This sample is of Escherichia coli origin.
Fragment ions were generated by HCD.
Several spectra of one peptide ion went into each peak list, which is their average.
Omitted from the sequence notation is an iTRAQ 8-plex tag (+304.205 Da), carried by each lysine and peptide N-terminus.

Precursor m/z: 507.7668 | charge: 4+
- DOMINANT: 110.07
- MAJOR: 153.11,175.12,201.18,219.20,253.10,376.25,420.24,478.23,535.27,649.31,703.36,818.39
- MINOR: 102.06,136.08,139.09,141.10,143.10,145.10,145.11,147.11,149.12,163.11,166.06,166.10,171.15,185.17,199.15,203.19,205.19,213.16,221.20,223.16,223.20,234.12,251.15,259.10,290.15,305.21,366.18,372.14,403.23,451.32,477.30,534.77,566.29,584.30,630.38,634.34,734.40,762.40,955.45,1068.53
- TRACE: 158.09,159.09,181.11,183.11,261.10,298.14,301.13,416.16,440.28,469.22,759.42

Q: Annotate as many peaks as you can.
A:
175.12 → y1
403.23 → y3
566.29 → y4
703.36 → y5
818.39 → y6
955.45 → y7
478.23 → y7^2
1068.53 → y8
534.77 → y8^2
584.30 → y9^2
420.24 → b1
535.27 → b2
649.31 → b3
762.40 → b4
158.09 → y1-NH3
469.22 → y7-H2O^2
734.40 → a4
171.15 → int VV-CO
185.17 → int LV-CO
199.15 → int VV
213.16 → int LV
223.16 → int LH-CO
251.15 → int LH
253.10 → int HD
301.13 → int HY
366.18 → int LHD
416.16 → int DHY
110.07 → H immonium
136.08 → Y immonium
305.21 → cleaved tag

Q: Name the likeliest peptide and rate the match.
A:
1) DDNLVVLHDHYLDR: 99%